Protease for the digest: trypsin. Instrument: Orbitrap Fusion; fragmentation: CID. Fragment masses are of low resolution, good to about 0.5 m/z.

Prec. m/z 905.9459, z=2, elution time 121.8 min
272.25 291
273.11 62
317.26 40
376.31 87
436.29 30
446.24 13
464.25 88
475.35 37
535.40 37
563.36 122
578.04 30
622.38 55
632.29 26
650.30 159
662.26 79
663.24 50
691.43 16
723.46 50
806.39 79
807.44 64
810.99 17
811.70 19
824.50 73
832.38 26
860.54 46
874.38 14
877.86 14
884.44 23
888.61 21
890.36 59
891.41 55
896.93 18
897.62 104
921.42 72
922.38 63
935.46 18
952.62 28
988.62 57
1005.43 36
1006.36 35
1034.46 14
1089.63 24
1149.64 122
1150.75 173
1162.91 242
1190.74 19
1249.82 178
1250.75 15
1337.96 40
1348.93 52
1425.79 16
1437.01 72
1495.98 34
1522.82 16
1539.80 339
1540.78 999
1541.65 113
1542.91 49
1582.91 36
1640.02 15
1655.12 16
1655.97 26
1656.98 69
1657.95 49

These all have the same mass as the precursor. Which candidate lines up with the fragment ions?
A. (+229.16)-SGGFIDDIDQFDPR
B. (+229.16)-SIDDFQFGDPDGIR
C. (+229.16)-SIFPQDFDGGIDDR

A, peptide (+229.16)-SGGFIDDIDQFDPR. Looking at matched b and y ions, we get 12 for A, 4 for B and 3 for C.

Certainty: 0.99
Marked peaks: 272.25: y2; 662.26: y5; 890.36: y7; 1005.43: y8; 317.26: b1; 691.43: b5; 806.39: b6; 921.42: b7; 1034.46: b8; 1149.64: b9; 1539.80: b12; 897.62: prec-17^2+